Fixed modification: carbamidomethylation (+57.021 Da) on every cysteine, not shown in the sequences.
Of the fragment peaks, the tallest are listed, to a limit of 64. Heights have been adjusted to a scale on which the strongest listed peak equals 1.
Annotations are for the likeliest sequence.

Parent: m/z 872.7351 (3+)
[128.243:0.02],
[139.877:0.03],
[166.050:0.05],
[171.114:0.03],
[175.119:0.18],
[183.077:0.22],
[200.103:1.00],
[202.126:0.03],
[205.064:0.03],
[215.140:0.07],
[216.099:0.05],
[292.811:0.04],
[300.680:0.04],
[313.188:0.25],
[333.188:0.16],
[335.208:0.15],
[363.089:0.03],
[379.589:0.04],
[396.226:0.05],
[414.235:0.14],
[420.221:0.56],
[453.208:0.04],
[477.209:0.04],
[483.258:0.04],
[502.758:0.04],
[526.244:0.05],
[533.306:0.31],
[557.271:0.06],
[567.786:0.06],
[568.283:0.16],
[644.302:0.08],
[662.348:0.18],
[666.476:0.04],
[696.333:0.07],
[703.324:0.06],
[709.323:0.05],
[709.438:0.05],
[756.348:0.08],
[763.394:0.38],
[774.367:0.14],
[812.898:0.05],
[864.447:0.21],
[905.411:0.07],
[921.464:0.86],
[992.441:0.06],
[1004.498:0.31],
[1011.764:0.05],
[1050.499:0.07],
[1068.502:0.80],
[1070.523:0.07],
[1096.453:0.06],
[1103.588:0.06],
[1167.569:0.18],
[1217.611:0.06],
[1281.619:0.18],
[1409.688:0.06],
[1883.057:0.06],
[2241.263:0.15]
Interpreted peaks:
- y1, 175.119
- y3, 333.188
- y4, 420.221
- y5, 533.306
- y6, 662.348
- y7, 763.394
- y8, 864.447
- y9, 921.464
- y10, 1068.502
- y11, 1167.569
- y12, 1281.619
- y13, 1409.688
- b2, 200.103
- b3, 313.188
- b4, 414.235
- b7, 703.324
- b8, 774.367
- b9, 905.411
- b10, 992.441
- y10-CH4SO, 1004.498
- y10-H2O, 1050.499
- y10-NH3(2+), 526.244
- y12-CH4SO, 1217.611
- y13-H2O(2+), 696.333
- b2-NH3, 183.077
- b4-H2O, 396.226
- b5-H2O, 483.258
- b8-H2O, 756.348
- internal-M[Oxidation]G, 205.064
- internal-IT, 215.140
- internal-SQ, 216.099
Likeliest peptide: AQITSSDAMSSQQNVM[Oxidation]GTTEISSAR
Assignment confidence: almost certain
PTMs: oxidation on M16
Chemical formula: C102H174N32O44S2
Theoretical neutral mass: 2615.1803 Da
Share of listed intensity explained: 81%
Bond coverage: 19 of 24
Protein match: Alsin (ALS2, Q96Q42)
Position in protein: 310-334
Species: Homo sapiens

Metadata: organism=Homo sapiens. For these spectra the fragmentation method was HCD.